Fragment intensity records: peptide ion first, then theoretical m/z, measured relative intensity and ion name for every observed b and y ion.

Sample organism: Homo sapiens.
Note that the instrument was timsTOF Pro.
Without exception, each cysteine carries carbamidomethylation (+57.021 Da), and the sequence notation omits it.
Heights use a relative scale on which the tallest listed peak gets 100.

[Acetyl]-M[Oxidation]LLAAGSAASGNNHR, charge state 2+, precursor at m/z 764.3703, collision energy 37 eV
```text
755.354, Intensität 100 <y7>
615.317, Intensität 94 <b6>
540.264, Intensität 66 <y4>
970.445, Intensität 50 <y10>
684.317, Intensität 47 <y6>
1216.563, Intensität 43 <b13>
1353.622, Intensität 37 <b14>
558.296, Intensität 25 <b5>
1041.482, Intensität 13 <y11>
913.423, Intensität 5 <y9>
```

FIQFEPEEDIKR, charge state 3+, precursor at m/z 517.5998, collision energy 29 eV
```text
443.735, Intensität 100 <y7 2+>
886.463, Intensität 62 <y7>
261.160, Intensität 60 <b2>
645.820, Intensität 44 <y10 2+>
531.325, Intensität 44 <y4>
789.410, Intensität 36 <y6>
395.209, Intensität 35 <y6 2+>
660.367, Intensität 35 <y5>
581.791, Intensität 30 <y9 2+>
389.218, Intensität 26 <b3>
416.298, Intensität 21 <y3>
702.362, Intensität 19 <y11 2+>
1015.505, Intensität 19 <y8>
1162.574, Intensität 15 <y9>
```

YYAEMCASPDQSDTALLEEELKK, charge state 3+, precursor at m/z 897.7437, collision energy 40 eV
```text
398.171, Intensität 100 <b3>
901.955, Intensität 48 <y16 2+>
937.473, Intensität 40 <y17 2+>
775.420, Intensität 39 <y6>
858.439, Intensität 31 <y15 2+>
1173.672, Intensität 31 <y10>
1083.009, Intensität 29 <y19 2+>
752.399, Intensität 27 <y13 2+>
327.134, Intensität 27 <b2>
1264.580, Intensität 26 <y22 2+>
517.334, Intensität 22 <y4>
1183.049, Intensität 22 <y21 2+>
658.254, Intensität 21 <b5>
275.208, Intensität 21 <y2>
646.377, Intensität 21 <y5>
1017.488, Intensität 21 <y18 2+>
1273.059, Intensität 19 <b22 2+>
888.504, Intensität 16 <y7>
889.322, Intensität 14 <b7>
1188.434, Intensität 12 <b10>
527.214, Intensität 9 <b4>
1001.588, Intensität 6 <y8>
```

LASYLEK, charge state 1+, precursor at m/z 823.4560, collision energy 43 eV
```text
435.224, Intensität 100 <b4>
548.308, Intensität 72 <b5>
276.155, Intensität 63 <y2>
552.303, Intensität 59 <y4>
389.239, Intensität 53 <y3>
272.160, Intensität 36 <b3>
639.335, Intensität 30 <y5>
677.350, Intensität 5 <b6>
```

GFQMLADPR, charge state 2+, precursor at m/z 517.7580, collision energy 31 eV
```text
272.172, Intensität 100 <y2>
333.156, Intensität 70 <b3>
458.236, Intensität 63 <y4>
571.320, Intensität 57 <y5>
387.199, Intensität 35 <y3>
702.360, Intensität 33 <y6>
830.419, Intensität 22 <y7>
```

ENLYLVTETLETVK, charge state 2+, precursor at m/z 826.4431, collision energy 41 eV
```text
920.494, Intensität 100 <y8>
1019.562, Intensität 67 <y9>
1132.646, Intensität 52 <y10>
357.177, Intensität 51 <b3>
347.229, Intensität 50 <y3>
520.240, Intensität 47 <b4>
246.181, Intensität 43 <y2>
732.393, Intensität 38 <b6>
589.356, Intensität 35 <y5>
1295.709, Intensität 34 <y11>
819.446, Intensität 33 <y7>
476.271, Intensität 27 <y4>
690.403, Intensität 26 <y6>
244.093, Intensität 24 <b2>
633.324, Intensität 23 <b5>
1408.793, Intensität 16 <y12>
833.440, Intensität 14 <b7>
```

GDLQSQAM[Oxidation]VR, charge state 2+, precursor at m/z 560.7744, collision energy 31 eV
```text
707.350, Intensität 100 <y6>
835.409, Intensität 56 <y7>
421.223, Intensität 36 <y3>
620.318, Intensität 36 <y5>
847.361, Intensität 35 <b8>
492.260, Intensität 23 <y4>
```

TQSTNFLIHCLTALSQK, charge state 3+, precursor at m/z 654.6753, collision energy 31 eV
```text
546.325, Intensität 100 <y5>
642.361, Intensität 88 <y11 2+>
823.440, Intensität 85 <y14 2+>
585.819, Intensität 84 <y10 2+>
866.956, Intensität 76 <y15 2+>
475.287, Intensität 70 <y4>
772.916, Intensität 63 <y13 2+>
792.389, Intensität 47 <b7>
1057.546, Intensität 47 <y9>
715.895, Intensität 43 <y12 2+>
760.456, Intensität 42 <y7>
362.203, Intensität 38 <y3>
647.372, Intensität 33 <y6>
920.487, Intensität 27 <y8>
529.277, Intensität 25 <y9 2+>
1170.630, Intensität 17 <y10>
```

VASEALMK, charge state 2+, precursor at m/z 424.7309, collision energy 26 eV
```text
749.386, Intensität 100 <y7>
678.349, Intensität 82 <y6>
278.153, Intensität 66 <y2>
462.274, Intensität 35 <y4>
391.237, Intensität 14 <y3>
591.317, Intensität 9 <y5>
```

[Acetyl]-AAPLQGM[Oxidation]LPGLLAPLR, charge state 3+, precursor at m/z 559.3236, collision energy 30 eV
```text
456.293, Intensität 100 <y4>
739.482, Intensität 62 <y7>
836.535, Intensität 52 <y8>
475.313, Intensität 49 <y9 2+>
285.192, Intensität 37 <y5 2+>
682.461, Intensität 36 <y6>
569.377, Intensität 36 <y5>
418.771, Intensität 34 <y8 2+>
385.256, Intensität 28 <y3>
949.619, Intensität 12 <y9>
```

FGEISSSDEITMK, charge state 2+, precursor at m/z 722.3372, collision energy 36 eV
```text
997.451, Intensität 100 <y9>
334.140, Intensität 73 <b3>
910.419, Intensität 51 <y8>
205.097, Intensität 43 <b2>
447.224, Intensität 39 <b4>
379.201, Intensität 36 <y3>
823.387, Intensität 35 <y7>
1296.599, Intensität 30 <y12>
1110.535, Intensität 28 <y10>
621.328, Intensität 25 <y5>
736.355, Intensität 21 <y6>
```